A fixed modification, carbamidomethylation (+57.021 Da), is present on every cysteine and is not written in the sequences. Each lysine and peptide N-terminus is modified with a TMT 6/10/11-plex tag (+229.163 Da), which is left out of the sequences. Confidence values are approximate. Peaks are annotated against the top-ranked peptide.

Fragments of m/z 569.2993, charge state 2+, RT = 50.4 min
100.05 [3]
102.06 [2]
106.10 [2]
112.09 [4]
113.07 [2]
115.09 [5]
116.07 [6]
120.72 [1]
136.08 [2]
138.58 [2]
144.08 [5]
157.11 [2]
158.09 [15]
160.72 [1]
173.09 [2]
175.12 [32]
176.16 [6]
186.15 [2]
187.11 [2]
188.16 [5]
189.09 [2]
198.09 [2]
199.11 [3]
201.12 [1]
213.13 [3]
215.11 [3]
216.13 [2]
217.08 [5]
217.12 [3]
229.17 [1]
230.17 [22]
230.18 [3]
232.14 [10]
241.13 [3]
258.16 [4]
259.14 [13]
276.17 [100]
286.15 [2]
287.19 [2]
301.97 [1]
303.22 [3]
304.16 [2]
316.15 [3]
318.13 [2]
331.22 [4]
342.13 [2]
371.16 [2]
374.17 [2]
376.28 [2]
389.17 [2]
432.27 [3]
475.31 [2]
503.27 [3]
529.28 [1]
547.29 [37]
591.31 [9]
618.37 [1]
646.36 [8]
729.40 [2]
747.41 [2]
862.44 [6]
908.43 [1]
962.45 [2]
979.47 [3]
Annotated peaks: 112.09 imm(R-17); 157.11 y1-18; 158.09 y1-17; 175.12 y1; 189.09 int(TD-28); 201.12 int(VT); 217.08 int(TD); 230.17 cleaved tag; 258.16 y2-18; 259.14 y2-17; 276.17 y2; 303.22 a1; 316.15 int(TDV); 318.13 int(TDT); 331.22 b1; 374.17 y3-17; 432.27 b2; 529.28 b3-18; 547.29 b3; 591.31 y5; 618.37 a4; 646.36 b4; 729.40 b5-18; 747.41 b5; 862.44 b6
Putative peptide: TTDVTDTR
P(correct): 99%
PTMs: only the fixed ones
Monoisotopic mass: 1136.5876 Da
Precursor mass error: -3.1 ppm
Explained intensity: 73%
Cleavages seen: 7 of 7
Protein match: ATP-dependent RNA helicase me31b (me31B, P23128)
Position in protein: 49-56

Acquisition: The sample is from Drosophila melanogaster. Conditions of this sample: material: whole embryos; time: 3-5 h after egg laying (post-MZT); extract: iPOND streptavidin pull-down of EdU-labelled nascent chromatin; multiplexed conditions: EdU pulse and thymidine chase replicates. The protease used was trypsin. The fragments were produced by HCD.